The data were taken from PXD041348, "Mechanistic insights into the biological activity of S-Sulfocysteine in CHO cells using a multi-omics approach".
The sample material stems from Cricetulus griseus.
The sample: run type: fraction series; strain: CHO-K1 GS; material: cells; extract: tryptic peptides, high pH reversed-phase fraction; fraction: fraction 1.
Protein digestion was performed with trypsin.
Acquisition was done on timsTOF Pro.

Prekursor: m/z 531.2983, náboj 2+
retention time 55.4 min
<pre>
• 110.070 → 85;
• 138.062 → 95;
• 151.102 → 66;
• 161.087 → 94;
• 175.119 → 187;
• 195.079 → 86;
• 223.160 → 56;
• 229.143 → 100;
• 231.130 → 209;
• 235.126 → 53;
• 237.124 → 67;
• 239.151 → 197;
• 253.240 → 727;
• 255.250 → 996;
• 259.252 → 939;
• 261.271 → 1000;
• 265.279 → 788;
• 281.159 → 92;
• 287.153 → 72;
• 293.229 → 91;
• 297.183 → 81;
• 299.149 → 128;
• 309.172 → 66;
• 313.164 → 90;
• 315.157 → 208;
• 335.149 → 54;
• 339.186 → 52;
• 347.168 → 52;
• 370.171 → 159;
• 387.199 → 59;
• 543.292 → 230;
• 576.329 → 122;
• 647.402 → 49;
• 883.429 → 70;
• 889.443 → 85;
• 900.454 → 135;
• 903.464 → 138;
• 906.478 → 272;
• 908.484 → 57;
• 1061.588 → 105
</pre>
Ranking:
1. [TMTpro]-VDGVPDR: 90%
Modifications: a TMTpro tag on the N-terminus | Elemental formula: C39[13C]7H77N11[15N]2O15 | Theoretical neutral mass: 1060.5838 Da | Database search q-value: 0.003 | Measured neutral mass: 1060.582 Da
Peak identities: 175.119: y1; 235.126: y4-17^2+; 370.171: y3-17; 387.199: y3; 543.292: y5; 576.329: b3; 1061.588: parent